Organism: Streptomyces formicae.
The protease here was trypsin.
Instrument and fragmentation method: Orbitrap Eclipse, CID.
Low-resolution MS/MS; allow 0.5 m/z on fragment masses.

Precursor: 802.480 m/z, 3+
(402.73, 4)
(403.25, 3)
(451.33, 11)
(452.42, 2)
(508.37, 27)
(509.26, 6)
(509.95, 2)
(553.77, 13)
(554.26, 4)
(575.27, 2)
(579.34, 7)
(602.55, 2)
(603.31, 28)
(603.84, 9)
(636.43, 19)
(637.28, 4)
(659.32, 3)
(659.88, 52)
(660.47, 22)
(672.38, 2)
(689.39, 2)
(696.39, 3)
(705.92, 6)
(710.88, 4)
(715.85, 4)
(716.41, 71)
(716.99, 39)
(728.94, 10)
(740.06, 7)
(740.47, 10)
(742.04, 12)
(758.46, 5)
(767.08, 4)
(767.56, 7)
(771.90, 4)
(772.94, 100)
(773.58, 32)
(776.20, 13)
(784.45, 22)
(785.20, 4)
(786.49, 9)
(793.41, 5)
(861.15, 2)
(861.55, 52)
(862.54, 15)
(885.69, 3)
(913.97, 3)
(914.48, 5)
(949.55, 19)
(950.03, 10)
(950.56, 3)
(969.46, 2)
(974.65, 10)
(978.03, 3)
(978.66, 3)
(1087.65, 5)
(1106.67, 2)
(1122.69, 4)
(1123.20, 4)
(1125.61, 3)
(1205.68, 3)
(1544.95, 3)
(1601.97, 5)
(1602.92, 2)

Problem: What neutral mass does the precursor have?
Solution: It comes to 2404.418 Da, via (m/z − 1.00728) × 3.

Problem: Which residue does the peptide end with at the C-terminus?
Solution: The residue is lysine (K).

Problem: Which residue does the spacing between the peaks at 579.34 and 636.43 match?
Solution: Taking the difference yields 57.09, in agreement with glycine (G), residue mass 57.02.

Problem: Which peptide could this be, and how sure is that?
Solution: {"(tmtpro)-ADTGATTLAVLLIGPAGAGK(tmtpro)": "very high"}

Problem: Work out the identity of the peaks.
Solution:
| m/z | ion |
|---|---|
| 451.33 | y1 |
| 508.37 | y2 |
| 579.34 | y3 |
| 636.43 | y4 |
| 402.73 | y6++ |
| 861.55 | y7 |
| 974.65 | y8 |
| 1087.65 | y9 |
| 1106.67 | b9 |
| 553.77 | b9++ |
| 1205.68 | b10 |
| 603.31 | b10++ |
| 659.88 | b11++ |
| 716.41 | b12++ |
| 1544.95 | b13 |
| 772.94 | b13++ |
| 1601.97 | b14 |
| 885.69 | b16++ |
| 913.97 | b17++ |
| 949.55 | b18++ |
| 978.03 | b19++ |
| 689.39 | y5-H2O |
| 786.49 | y6-H2O |
| 784.45 | y14-NH3++ or y14-H2O++ |
| 452.42 | y1 isotope |
| 509.26 | y2 isotope |
| 637.28 | y4 isotope |
| 862.54 | y7 isotope |
| 1602.92 | b14 isotope |